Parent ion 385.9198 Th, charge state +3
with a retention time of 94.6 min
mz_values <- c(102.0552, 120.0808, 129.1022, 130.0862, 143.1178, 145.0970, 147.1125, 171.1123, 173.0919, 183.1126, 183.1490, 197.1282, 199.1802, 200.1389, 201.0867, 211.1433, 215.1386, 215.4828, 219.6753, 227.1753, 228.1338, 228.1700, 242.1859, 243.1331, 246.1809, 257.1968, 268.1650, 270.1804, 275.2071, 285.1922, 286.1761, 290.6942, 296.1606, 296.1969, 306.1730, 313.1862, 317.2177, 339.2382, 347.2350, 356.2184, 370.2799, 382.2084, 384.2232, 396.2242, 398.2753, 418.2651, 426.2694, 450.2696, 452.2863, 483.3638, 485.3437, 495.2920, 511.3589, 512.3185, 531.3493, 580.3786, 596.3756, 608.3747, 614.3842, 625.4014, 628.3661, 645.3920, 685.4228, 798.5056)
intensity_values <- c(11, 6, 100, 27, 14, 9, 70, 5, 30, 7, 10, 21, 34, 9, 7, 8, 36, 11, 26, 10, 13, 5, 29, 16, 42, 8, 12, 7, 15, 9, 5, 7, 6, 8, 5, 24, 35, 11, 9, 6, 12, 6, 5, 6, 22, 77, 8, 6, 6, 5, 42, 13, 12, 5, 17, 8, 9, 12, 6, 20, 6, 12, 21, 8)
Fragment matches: 129.1022 (y1-H2O); 130.0862 (y1-NH3); 147.1125 (y1); 228.1700 (y2-H2O); 242.1859 (b2); 246.1809 (y2); 268.1650 (internal-ITA-H2O); 270.1804 (internal-GVL); 285.1922 (internal-KGV); 286.1761 (internal-ITA); 317.2177 (y3); 370.2799 (a4); 384.2232 (internal-GVLN); 398.2753 (b4); 418.2651 (y4); 483.3638 (a5); 511.3589 (b5); 531.3493 (y5); 608.3747 (b6-NH3); 625.4014 (b6); 628.3661 (y6-NH3); 645.3920 (y6)
Top candidate: LKGVLNITAVK
Match confidence: 0.99
Modifications: none; Monoisotopic mass: 1154.7387 Da; Precursor mass error: -1.0 ppm; Matched intensity: 51%; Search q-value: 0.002; Neutral mass: 1154.738 Da; Order not fixed by the main ion series: L1-K2, G3-V4
Probably mixed in: LLELAEPLKK, charge 3, m/z 385.24; its peaks: 227.1753 (b2); 275.2071 (y2); 356.2184 (b3); 485.3437 (y4); 614.3842 (y5); 685.4228 (y6); 798.5056 (y7)

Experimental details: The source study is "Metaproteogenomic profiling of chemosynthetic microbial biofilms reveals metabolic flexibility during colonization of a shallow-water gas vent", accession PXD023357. Digestion enzyme: trypsin.